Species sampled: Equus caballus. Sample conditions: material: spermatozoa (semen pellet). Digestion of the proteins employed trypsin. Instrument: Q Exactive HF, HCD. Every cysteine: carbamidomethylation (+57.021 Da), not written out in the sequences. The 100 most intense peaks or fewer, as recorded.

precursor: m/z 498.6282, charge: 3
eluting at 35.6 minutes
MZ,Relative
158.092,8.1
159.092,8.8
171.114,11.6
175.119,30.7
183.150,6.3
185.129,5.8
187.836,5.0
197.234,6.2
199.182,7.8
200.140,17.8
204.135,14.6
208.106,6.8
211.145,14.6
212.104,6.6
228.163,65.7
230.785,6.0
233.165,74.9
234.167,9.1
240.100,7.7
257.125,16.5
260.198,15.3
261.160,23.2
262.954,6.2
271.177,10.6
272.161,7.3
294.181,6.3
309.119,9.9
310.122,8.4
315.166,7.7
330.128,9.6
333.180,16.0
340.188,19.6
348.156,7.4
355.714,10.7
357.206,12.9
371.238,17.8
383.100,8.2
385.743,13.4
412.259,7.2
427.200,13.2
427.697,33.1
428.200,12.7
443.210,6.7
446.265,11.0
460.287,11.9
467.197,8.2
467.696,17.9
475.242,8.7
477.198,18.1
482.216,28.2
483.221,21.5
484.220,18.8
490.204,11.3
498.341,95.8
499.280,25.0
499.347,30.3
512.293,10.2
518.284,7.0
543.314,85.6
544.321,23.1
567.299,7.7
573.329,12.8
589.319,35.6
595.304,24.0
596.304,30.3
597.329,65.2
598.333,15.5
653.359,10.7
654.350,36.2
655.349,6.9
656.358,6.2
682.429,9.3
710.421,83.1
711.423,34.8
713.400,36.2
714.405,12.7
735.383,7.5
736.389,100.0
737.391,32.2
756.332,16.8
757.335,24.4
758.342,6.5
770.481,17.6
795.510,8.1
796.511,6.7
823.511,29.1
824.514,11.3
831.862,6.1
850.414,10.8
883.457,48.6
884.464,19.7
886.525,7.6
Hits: {"TRIPELLQPLEGK": 0.99}
Precursor mass error: +1.0 ppm
Cleavages seen: 8 of 12
Source protein: Maestro heat like repeat family member 2B (MROH2B, F7AX38)
Taxon: Equus caballus
Order taken from the database: T1-I3, P4-E5, G12-K13
Peak identities: 204.135 [y2] | 272.161 [y5++] | 315.166 [y3-H2O] | 333.180 [y3] | 340.188 [internal-IPE] | 355.714 [b6++] | 371.238 [b3] | 412.259 [b7++] | 446.265 [y4] | 543.314 [y5] | 544.321 [y5 iso1] | 597.329 [b5] | 598.333 [b5 iso1] | 653.359 [y6-H2O] | 654.350 [y6-NH3] | 655.349 [y6-NH3 iso1] | 682.429 [a6] | 710.421 [b6] | 711.423 [b6 iso1] | 795.510 [a7] | 796.511 [a7 iso1] | 823.511 [b7] | 824.514 [b7 iso1]